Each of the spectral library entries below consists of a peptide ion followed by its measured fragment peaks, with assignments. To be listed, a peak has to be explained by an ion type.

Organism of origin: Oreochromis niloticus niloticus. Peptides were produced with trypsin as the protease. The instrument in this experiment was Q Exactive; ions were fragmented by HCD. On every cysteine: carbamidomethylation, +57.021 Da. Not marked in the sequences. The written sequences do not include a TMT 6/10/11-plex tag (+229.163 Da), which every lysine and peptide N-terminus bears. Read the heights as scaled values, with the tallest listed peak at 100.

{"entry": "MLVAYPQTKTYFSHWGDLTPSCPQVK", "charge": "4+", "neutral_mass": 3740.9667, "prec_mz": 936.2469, "peaks": [[110.071,83,"imm. H"],[120.081,21,"imm. F"],[133.043,14,"imm. C(cam)"],[136.076,38,"imm. Y"],[159.091,32,"imm. W"],[185.092,10,"internal-PS"],[225.099,7,"internal-SH"],[226.118,20,"internal-PQ"],[230.170,100,"whole tag"],[327.112,18,"internal-PSC-H2O"],[345.122,11,"internal-PSC"],[350.730,22,"y4++"],[359.135,7,"internal-WGD"],[361.211,19,"b1"],[376.275,68,"y1"],[430.748,9,"y5++"],[446.302,7,"a2"],[474.296,20,"b2"],[475.343,30,"y2"],[496.196,7,"internal-HWGD"],[522.788,13,"y7++"],[573.363,28,"b3"],[603.403,12,"y3"],[644.400,36,"b4"],[700.455,91,"y4"],[709.389,8,"b14+++"],[709.723,13,"b14+++ isotope"],[745.942,11,"b9++"],[790.422,11,"b16+++"],[796.469,8,"b10++"],[807.464,33,"b5"],[828.763,35,"b17+++"],[860.486,12,"y5"],[877.997,10,"b11++"],[947.518,8,"y6"],[951.531,13,"b12++"],[952.036,18,"b12++ isotope"],[986.043,9,"b13-H2O++"],[986.546,12,"b13-H2O++ isotope"],[995.048,18,"b13++"],[995.551,24,"b13++ isotope"],[1044.569,65,"y7"],[1063.573,15,"b14++"],[1145.616,14,"y8"]]}
Estimated confidence: high, 99%

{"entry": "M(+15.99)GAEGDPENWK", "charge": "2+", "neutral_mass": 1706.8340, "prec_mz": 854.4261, "peaks": [[230.171,49,"whole tag"],[370.229,3,"b2-CH4SO"],[376.277,20,"y1"],[377.206,3,"b1"],[441.268,2,"b3-CH4SO"],[562.357,8,"y2"],[570.310,8,"b4-CH4SO"],[676.401,7,"y3"],[742.358,43,"b6-CH4SO"],[806.357,10,"b6"],[822.426,100,"parent-CH4SO++"],[845.912,2,"parent-NH3++"],[902.495,49,"y5"],[1074.540,4,"y7"],[1082.491,3,"b9-CH4SO"],[1331.648,5,"y10"]]}
Estimated confidence: high, 99%

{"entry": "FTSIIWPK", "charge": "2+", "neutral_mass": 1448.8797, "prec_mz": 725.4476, "peaks": [[120.081,28,"imm. F"],[159.091,16,"imm. W"],[173.128,3,"internal-SI-CO"],[201.123,5,"internal-SI"],[230.170,100,"whole tag"],[349.244,10,"a1"],[376.275,38,"y1"],[377.238,18,"b1"],[450.291,3,"a2"],[473.328,77,"y2"],[478.286,9,"b2"],[547.308,4,"b3-H2O"],[565.318,21,"b3"],[650.408,9,"a4"],[659.408,19,"y3"],[678.401,25,"b4"],[772.494,6,"y4"],[791.486,28,"b5"],[949.570,3,"a6"],[977.567,11,"b6"]]}
Estimated confidence: high, 99%